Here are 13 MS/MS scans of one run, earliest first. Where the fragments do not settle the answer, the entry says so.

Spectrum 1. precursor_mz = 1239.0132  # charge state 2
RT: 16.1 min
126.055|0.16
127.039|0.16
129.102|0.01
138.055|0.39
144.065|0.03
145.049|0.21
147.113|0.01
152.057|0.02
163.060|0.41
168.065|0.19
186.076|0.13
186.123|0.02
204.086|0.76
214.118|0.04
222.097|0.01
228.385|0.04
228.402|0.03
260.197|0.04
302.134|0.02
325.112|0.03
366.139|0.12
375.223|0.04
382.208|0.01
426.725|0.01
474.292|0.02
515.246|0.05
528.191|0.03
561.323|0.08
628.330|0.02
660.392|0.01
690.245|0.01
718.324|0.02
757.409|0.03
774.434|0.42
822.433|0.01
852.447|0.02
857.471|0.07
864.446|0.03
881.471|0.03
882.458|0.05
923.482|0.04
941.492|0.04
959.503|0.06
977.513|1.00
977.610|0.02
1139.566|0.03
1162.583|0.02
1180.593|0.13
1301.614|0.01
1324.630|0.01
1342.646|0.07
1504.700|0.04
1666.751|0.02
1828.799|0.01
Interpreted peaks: y(1) +K (147.113), y(2) +I (260.197), y(3) +D (375.223), y(4) +V (474.292), y(5) +S (561.323), y(6) +V (660.392), b(2) +NV (214.118), b(5) +SVD (515.246), b(6) +I (628.330), y(1)-18 (129.102), b(4)-18 (382.208), a(2) (186.123), ox HexNAc fragment (138.055), ox HexNAc fragment (144.065), ox HexNAc-2H2O (168.065), ox HexNAc-H2O (186.076), ox HexNAc (204.086), ox HexHexNAc (366.139), ox Hex2HexNAc (528.191), Y0 (774.434), Y1 (977.513), Y2 (1180.593), Y3 (1342.646), Y4 (1504.700), Y5 (1666.751), internal SVD (302.134)
Peptide call: N[Glycan:HexNAc2Hex8]VSVDIK (highly likely, 90%)
Chemical formula: C97H165N11O62
Mass error: +0.9 ppm
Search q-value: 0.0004

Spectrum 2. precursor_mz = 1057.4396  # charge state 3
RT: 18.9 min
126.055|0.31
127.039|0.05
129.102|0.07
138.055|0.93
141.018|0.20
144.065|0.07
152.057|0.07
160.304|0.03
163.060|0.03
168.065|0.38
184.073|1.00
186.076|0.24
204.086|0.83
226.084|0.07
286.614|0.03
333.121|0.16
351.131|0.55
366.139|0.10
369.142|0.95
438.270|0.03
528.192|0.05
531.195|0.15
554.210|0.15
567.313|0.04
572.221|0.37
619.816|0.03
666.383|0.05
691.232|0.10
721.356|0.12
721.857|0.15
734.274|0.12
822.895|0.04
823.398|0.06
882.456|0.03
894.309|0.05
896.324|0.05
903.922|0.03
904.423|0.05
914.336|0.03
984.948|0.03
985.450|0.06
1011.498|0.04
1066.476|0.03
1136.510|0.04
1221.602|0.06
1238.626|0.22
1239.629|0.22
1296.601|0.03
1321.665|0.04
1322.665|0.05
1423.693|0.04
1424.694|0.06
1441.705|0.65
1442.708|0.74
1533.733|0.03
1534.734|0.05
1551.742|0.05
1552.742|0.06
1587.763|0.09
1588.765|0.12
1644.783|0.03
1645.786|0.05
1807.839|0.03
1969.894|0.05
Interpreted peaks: y(3) +KYK (438.270), y(4) +E (567.313), y(5) +V (666.383), y(7) +TD (882.456), y(8) +E (1011.498), y(1)-18 (129.102), ox HexNAc fragment (138.055), ox HexNAc fragment (144.065), ox HexNAc-2H2O (168.065), ox HexNAc-H2O (186.076), ox HexNAc (204.086), ox HexHexNAc (366.139), ox Hex2HexNAc (528.192), Y0^2 (619.816), Y1^2 (721.356), Y2^2 (822.895), Y3^2 (903.922), Y4^2 (984.948), Y0 (1238.626), Y1 (1441.705), Y1+Fuc (1587.763), Y2 (1644.783), Y1^2 isotope (721.857), Y2^2 isotope (823.398), Y3^2 isotope (904.423), Y4^2 isotope (985.450), Y0 isotope (1239.629), Y1 isotope (1442.708), Y1+Fuc isotope (1588.765), Y2 isotope (1645.786)
Peptide call: IN[Glycan:HexNAc4Hex6Fuc1]ETDVEKYK via the M+1 peak (highly likely, 90%)
Chemical formula: C128H209N17O74
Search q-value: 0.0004

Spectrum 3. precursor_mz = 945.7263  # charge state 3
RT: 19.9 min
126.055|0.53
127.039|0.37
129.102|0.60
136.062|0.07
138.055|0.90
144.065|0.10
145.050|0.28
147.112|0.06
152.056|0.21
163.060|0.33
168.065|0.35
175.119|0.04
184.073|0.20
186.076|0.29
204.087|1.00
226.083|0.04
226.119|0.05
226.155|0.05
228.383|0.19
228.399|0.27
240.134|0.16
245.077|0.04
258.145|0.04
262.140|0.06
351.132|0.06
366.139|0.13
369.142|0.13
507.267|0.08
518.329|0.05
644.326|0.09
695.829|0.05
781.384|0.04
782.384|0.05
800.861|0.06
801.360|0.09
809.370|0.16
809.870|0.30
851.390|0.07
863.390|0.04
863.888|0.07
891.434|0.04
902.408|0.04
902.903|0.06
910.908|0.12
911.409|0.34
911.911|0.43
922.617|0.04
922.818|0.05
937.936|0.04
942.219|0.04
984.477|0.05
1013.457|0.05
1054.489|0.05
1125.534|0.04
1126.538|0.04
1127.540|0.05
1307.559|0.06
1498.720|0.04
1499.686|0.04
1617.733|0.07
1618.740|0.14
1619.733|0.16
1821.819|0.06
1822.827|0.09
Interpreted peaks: y(1) +R (175.119), y(4) +FAN (507.267), y(5) +H (644.326), y(6) +H (781.384), y(8) +C[Carbamidomethyl]L (1054.489), y(9) +A (1125.534), ox HexNAc fragment (138.055), ox HexNAc fragment (144.065), ox HexNAc-2H2O (168.065), ox HexNAc-H2O (186.076), ox HexNAc (204.087), ox HexHexNAc (366.139), Y0^2 (809.370), Y1^2 (910.908), Y0 (1617.733), y(6) isotope (782.384), Y0^2 isotope (809.870), Y1^2 isotope (911.409), Y1^2 2nd isotope (911.911), y(9) isotope (1126.538), y(9) 2nd isotope (1127.540), Y0 isotope (1618.740), Y0 2nd isotope (1619.733)
Peptide call: N[Glycan:HexNAc2Hex5]NTYAC[Carbamidomethyl]LHHFANR via the M+1 peak (highly likely, 90%)
Chemical formula: C115H176N26O55S
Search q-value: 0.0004
Species: Spodoptera frugiperda

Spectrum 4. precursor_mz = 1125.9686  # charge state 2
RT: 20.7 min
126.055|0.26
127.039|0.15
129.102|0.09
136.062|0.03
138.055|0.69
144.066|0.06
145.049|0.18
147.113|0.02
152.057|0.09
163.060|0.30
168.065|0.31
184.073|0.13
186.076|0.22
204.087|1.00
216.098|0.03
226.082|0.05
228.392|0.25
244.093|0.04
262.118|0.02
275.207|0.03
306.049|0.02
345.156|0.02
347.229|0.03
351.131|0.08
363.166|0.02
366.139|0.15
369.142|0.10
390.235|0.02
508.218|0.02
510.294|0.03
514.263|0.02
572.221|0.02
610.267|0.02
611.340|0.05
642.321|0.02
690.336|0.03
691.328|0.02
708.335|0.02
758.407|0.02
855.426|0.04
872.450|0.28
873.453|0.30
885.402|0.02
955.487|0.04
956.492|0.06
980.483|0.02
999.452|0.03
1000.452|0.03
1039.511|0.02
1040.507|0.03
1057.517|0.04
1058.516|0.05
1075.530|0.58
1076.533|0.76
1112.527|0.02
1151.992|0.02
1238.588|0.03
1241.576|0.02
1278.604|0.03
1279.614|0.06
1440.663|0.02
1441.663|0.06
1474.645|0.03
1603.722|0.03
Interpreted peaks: y(1) +K (147.113), y(3) +TV (347.229), y(4) +Y (510.294), y(5) +T (611.340), y(6) +F (758.407), b(2) +NF (262.118), b(3) +T (363.166), y(1)-18 (129.102), b(3)-18 (345.156), b(4)-18 (508.218), b(6)-18 (708.335), ox HexNAc fragment (138.055), ox HexNAc fragment (144.066), ox HexNAc-2H2O (168.065), ox HexNAc-H2O (186.076), ox HexNAc (204.087), ox HexHexNAc (366.139), Y0 (872.450), Y1 (1075.530), Y2 (1278.604), Y3 (1440.663), Y0 isotope (873.453), Y1 isotope (1076.533)
Peptide call: N[Glycan:HexNAc2Hex6]FTYTVK (highly likely, 90%)
Chemical formula: C93H147N11O52
Mass error: +1.3 ppm
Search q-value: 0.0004

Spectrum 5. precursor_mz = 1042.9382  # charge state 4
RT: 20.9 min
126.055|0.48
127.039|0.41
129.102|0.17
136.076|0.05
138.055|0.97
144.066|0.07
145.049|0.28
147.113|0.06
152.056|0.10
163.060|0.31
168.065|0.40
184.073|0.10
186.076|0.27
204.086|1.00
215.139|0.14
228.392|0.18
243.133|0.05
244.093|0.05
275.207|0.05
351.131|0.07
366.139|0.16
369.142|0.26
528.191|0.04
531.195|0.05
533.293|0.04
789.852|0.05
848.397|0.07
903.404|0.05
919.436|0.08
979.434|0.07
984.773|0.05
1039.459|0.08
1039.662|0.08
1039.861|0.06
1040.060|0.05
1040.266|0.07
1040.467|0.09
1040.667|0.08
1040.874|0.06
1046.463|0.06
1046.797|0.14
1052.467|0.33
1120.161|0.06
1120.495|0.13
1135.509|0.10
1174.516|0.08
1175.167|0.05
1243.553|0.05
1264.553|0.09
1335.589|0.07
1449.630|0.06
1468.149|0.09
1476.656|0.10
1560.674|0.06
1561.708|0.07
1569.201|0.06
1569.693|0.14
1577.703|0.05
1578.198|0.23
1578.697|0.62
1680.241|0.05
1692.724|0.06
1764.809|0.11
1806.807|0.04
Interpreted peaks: y(1) +K (147.113), y(4) +KEE (533.293), y(7) +GEE (848.397), y(8) +A (919.436), y(10) +SE (1135.509), y(11) +E (1264.553), y(12) +A (1335.589), y(13) +N (1449.630), y(14) +Q (1577.703), y(15) +D (1692.724), y(16)^2 +I (903.404), y(1)-18 (129.102), y(14)-17 (1560.674), y(21)-17^2 (1174.516), ox HexNAc fragment (138.055), ox HexNAc fragment (144.066), ox HexNAc-2H2O (168.065), ox HexNAc-H2O (186.076), ox HexNAc (204.086), ox HexHexNAc (366.139), ox Hex2HexNAc (528.191), Y0^3 (984.773), Y1^3 (1052.467), Y2^3 (1120.161), Y0^2 (1476.656), Y1^2 (1578.198), internal EN (244.093), Y2^3 isotope (1120.495), Y1^2 isotope (1578.697)
Peptide call: ESEN[Glycan:HexNAc2Hex5]KTEETVIDQNAESEAGEEKEEK (highly likely, 90%)
Chemical formula: C164H266N34O91
Mass error: +0.1 ppm
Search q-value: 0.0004

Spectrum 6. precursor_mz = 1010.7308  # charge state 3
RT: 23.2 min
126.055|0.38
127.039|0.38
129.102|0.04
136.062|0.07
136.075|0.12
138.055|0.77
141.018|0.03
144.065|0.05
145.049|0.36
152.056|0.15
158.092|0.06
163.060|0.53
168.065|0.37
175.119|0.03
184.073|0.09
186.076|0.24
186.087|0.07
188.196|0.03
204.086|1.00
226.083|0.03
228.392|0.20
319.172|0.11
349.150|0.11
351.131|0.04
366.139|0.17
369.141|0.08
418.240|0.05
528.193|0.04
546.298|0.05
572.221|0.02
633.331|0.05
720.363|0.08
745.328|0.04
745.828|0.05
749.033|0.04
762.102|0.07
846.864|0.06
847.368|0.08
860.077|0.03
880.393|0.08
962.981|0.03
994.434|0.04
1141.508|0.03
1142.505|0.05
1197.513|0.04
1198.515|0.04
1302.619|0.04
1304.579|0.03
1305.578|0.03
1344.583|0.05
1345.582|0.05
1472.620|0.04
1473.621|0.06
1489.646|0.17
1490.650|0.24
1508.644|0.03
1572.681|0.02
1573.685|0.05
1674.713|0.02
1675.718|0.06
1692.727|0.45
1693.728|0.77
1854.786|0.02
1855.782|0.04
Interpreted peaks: y(1) +R (175.119), y(3) +GS (319.172), y(4) +V (418.240), y(6) +GA (546.298), y(7) +S (633.331), y(8) +S (720.363), y(9) +C[Carbamidomethyl] (880.393), y(10) +N (994.434), y(11) +F (1141.508), b(2) +NA (186.087), b(3) +Y (349.150), a(2) (158.092), ox HexNAc fragment (138.055), ox HexNAc fragment (144.065), ox HexNAc-2H2O (168.065), ox HexNAc-H2O (186.076), ox HexNAc (204.086), ox HexHexNAc (366.139), ox Hex2HexNAc (528.193), Y0^2 (745.328), Y1^2 (846.864), Y0 (1489.646), Y1 (1692.727), Y immonium (136.075), Y0^2 isotope (745.828), Y1^2 isotope (847.368), Y0 isotope (1490.650), Y1 isotope (1693.728)
Peptide call: NAYFN[Glycan:HexNAc2Hex7]C[Carbamidomethyl]SSGAVGSR (highly likely, 90%)
Chemical formula: C119H188N22O67S
Mass error: +0.2 ppm
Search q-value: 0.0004

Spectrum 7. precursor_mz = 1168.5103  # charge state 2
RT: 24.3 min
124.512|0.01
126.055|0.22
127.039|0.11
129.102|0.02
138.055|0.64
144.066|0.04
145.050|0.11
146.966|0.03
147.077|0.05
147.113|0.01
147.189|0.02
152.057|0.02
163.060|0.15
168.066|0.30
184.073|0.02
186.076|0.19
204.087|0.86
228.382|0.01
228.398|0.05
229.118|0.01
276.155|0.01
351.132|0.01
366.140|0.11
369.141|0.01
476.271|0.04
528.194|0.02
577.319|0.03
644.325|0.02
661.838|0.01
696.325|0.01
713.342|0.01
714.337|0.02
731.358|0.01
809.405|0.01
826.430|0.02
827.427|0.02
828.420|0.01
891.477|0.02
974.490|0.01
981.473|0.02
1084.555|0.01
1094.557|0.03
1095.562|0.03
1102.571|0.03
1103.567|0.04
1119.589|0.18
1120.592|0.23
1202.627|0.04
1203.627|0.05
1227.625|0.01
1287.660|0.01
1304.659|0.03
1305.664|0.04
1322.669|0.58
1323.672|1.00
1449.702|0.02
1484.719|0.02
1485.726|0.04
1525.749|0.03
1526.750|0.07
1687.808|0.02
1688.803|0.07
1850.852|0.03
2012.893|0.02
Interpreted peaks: y(1) +K (147.113), y(2) +E (276.155), y(4) +SI (476.271), y(5) +T (577.319), y(8) +ISN (891.477), b(2) +LD (229.118), b(6) (644.325), b(7) +S (731.358), y(1)-18 (129.102), b(7)-18 (713.342), b(7)-17 (714.337), b(8)-18 (826.430), ox HexNAc fragment (138.055), ox HexNAc fragment (144.066), ox HexNAc-2H2O (168.066), ox HexNAc-H2O (186.076), ox HexNAc (204.087), ox HexHexNAc (366.140), ox Hex2HexNAc (528.194), Y1^2 (661.838), Y0 (1119.589), Y1 (1322.669), Y2 (1525.749), Y3 (1687.808), Y0 isotope (1120.592)
Peptide call: LDISN[Glycan:HexNAc2Hex5]TSIEK (highly likely, 90%)
Chemical formula: C93H158N14O54
Mass error: +0.5 ppm
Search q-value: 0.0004

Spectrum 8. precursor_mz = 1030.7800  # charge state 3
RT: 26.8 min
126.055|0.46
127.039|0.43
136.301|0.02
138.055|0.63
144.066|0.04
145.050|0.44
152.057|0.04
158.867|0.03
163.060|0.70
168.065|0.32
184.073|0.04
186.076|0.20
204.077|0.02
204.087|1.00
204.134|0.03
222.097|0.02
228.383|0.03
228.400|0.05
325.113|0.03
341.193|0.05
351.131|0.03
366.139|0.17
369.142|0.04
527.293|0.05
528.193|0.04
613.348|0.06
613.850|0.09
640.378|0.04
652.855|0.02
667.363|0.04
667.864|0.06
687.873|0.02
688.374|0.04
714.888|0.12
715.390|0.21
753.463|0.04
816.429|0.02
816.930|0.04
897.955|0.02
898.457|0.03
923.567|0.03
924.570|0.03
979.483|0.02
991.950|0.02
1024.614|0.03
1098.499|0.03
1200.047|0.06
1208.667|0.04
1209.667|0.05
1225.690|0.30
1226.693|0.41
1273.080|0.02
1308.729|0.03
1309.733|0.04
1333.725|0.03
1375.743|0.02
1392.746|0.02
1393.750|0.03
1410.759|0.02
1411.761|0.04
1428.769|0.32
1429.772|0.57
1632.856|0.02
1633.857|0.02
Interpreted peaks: y(2) +GK (204.134), y(3) +H (341.193), y(5) +SV (527.293), y(6) +L (640.378), y(7) +L (753.463), y(9) +GL (923.567), y(10) +T (1024.614), b(2)-18 (184.073), ox HexNAc fragment (138.055), ox HexNAc fragment (144.066), ox HexNAc-2H2O (168.065), ox HexNAc-H2O (186.076), ox HexNAc (204.087), ox HexHexNAc (366.139), ox Hex2HexNAc (528.193), Y0^2 (613.348), Y1^2 (714.888), Y2^2 (816.429), Y0 (1225.690), Y1 (1428.769), Y0^2 isotope (613.850), y(9) isotope (924.570), Y0 isotope (1226.693)
Peptide call: N[Glycan:HexNAc2Hex9]STGLLLSVHGK (highly likely, 90%)
Chemical formula: C123H208N18O72
Mass error: +0.4 ppm
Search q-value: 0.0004

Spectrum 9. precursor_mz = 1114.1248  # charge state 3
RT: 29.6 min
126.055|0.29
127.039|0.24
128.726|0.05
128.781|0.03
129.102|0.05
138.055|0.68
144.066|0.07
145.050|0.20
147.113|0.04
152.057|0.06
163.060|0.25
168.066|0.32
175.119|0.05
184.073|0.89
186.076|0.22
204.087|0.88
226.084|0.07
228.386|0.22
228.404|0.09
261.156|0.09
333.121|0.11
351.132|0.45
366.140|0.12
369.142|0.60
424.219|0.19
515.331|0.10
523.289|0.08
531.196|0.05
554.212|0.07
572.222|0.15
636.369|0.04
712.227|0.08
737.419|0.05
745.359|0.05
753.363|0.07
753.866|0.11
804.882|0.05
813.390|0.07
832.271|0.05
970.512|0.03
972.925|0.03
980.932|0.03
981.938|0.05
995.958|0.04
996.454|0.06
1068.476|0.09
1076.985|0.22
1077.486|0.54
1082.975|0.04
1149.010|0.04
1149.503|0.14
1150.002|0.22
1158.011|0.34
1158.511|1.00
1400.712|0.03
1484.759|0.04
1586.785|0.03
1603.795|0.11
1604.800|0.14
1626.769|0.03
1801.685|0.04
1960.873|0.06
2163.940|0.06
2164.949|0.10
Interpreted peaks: -
Peptide call: no confident match

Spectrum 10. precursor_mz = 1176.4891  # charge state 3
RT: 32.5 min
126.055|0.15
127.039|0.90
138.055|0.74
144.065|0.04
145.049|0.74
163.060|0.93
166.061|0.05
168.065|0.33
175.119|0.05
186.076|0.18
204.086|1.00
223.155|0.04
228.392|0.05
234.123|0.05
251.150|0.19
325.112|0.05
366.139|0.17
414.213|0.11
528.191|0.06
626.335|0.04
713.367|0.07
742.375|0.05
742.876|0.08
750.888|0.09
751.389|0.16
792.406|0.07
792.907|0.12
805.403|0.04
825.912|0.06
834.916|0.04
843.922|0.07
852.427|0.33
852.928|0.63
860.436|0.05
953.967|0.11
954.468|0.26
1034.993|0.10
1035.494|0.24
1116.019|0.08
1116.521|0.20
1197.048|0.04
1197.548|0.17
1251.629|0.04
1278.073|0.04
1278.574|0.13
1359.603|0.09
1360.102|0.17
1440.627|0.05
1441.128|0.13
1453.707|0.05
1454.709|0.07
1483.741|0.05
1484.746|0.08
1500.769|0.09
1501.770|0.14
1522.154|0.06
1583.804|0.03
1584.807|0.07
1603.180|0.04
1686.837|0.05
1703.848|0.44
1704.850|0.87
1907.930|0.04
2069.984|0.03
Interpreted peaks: y(1) +R (175.119), y(5) (626.335), y(6) +S (713.367), y(7) +F (860.436), b(2) +LH (251.150), b(3) +Y (414.213), a(2) (223.155), ox HexNAc fragment (138.055), ox HexNAc fragment (144.065), ox HexNAc-2H2O (168.065), ox HexNAc-H2O (186.076), ox HexNAc (204.086), ox HexHexNAc (366.139), ox Hex2HexNAc (528.191), Y0^2 (750.888), Y1^2 (852.427), Y2^2 (953.967), Y3^2 (1034.993), Y4^2 (1116.019), Y5^2 (1197.048), Y0 (1500.769), Y1 (1703.848), Y0^2 isotope (751.389), Y1^2 isotope (852.928), Y0 isotope (1501.770), Y1 isotope (1704.850)
Peptide call: LHYLN[Glycan:HexNAc2Hex10]FSHNSIR (highly likely, 90%)
Chemical formula: C144H227N23O78
Mass error: -1.4 ppm
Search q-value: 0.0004

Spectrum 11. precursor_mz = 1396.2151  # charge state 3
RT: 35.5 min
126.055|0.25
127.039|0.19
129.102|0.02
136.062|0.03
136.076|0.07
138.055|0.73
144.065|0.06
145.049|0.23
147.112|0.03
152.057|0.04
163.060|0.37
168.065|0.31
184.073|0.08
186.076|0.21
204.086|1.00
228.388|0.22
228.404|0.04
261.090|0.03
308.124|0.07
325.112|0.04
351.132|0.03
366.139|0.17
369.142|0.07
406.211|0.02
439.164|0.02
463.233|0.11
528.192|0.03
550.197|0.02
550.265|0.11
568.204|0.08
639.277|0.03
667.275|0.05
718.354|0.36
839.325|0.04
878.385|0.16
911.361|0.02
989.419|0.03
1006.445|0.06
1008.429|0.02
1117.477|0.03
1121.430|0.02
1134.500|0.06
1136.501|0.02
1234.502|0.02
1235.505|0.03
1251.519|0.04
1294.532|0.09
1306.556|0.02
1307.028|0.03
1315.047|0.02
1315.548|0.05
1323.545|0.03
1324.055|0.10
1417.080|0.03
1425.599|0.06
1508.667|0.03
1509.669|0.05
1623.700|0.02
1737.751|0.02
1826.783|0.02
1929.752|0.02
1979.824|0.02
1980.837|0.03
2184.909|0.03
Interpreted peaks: -
Peptide call: no confident match

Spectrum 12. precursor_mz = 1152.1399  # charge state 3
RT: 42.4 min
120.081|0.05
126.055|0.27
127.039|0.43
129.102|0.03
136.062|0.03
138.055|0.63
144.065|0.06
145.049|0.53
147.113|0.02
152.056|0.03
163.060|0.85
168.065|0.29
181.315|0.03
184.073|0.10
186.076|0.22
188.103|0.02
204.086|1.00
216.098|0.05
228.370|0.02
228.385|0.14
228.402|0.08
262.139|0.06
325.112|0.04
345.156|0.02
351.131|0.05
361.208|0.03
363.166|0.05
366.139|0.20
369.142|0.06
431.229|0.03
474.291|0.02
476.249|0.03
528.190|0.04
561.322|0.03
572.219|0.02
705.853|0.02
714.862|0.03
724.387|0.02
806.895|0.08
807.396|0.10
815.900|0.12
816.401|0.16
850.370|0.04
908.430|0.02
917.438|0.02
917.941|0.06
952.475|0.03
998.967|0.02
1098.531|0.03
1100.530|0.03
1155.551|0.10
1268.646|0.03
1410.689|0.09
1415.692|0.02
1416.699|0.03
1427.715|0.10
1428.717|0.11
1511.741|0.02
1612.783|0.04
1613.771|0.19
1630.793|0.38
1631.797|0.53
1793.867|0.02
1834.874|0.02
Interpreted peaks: y(1) +K (147.113), y(2) +D (262.139), y(3) +V (361.208), y(4) +L (474.291), y(5) +S (561.322), y(6) +Y (724.387), y(9) +GGN (952.475), b(2) +QS (216.098), b(3) +F (363.166), b(4) +I (476.249), y(1)-18 (129.102), b(3)-18 (345.156), b(8)-17 (850.370), a(2) (188.103), ox HexNAc fragment (138.055), ox HexNAc fragment (144.065), ox HexNAc-2H2O (168.065), ox HexNAc-H2O (186.076), ox HexNAc (204.086), ox HexHexNAc (366.139), ox Hex2HexNAc (528.190), Y1^2 (815.900), Y2^2 (917.438), Y0 (1427.715), Y1 (1630.793), F immonium (120.081), Y1^2 isotope (816.401), Y0 isotope (1428.717), Y1 isotope (1631.797)
Peptide call: QSFIGGN[Glycan:HexNAc2Hex10]YSLVDK (highly likely, 90%)
Chemical formula: C140H224N18O81
Mass error: +0.5 ppm
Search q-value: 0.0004
Species: Spodoptera frugiperda

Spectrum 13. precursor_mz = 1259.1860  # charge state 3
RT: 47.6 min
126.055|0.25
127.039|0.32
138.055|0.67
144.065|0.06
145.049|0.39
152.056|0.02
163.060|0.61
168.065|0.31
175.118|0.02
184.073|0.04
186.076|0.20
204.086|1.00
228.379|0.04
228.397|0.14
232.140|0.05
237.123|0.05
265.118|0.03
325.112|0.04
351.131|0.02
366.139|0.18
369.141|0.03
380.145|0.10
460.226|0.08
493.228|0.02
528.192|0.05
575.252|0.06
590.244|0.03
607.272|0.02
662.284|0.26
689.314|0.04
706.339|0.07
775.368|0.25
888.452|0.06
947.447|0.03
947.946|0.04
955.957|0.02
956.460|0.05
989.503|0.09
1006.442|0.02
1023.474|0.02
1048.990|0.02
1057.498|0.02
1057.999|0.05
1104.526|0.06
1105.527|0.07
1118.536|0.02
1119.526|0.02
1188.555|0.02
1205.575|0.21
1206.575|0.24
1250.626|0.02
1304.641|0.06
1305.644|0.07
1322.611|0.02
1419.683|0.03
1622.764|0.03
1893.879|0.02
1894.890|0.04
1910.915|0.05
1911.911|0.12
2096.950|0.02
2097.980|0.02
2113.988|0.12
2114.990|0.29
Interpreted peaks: y(1) +R (175.118), y(2) +G (232.140), y(4) +NN (460.226), y(5) +D (575.252), y(6) +S (662.284), y(7) +I (775.368), y(8) +I (888.452), y(9) +T (989.503), y(10) +D (1104.526), y(11) +T (1205.575), y(12) +V (1304.641), b(2) +TY (265.118), b(3) +D (380.145), b(4) +L (493.228), b(5) +N (607.272), b(6) +V (706.339), y(11)-17 (1188.555), b(5)-17 (590.244), b(6)-17 (689.314), b(9)-17 (1006.442), b(10)-18 (1118.536), b(10)-17 (1119.526), a(2) (237.123), ox HexNAc fragment (138.055), ox HexNAc fragment (144.065), ox HexNAc-2H2O (168.065), ox HexNAc-H2O (186.076), ox HexNAc (204.086), ox HexHexNAc (366.139), ox Hex2HexNAc (528.192), Y0^2 (955.957), Y1^2 (1057.498), Y0 (1910.915), Y1 (2113.988), Y0^2 isotope (956.460), Y1^2 isotope (1057.999), y(10) isotope (1105.527), y(11) isotope (1206.575), y(12) isotope (1305.644)
Peptide call: TYDLN[Glycan:HexNAc2Hex9]VTDTIISDNNGR (highly likely, 90%)
Chemical formula: C149H243N25O87
Mass error: +0.1 ppm
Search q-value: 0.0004

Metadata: The study's record names Spodoptera frugiperda and Trichoplusia ni. Sample conditions: strain: Sf9; material: whole cell lysate; medium: IPL-41 medium without additives; time: 4 days; extract: tryptic glycopeptides, IP-HILIC enriched; fraction: IP-HILIC fraction 37. Protease used: trypsin. The data come from Orbitrap Exploris 480.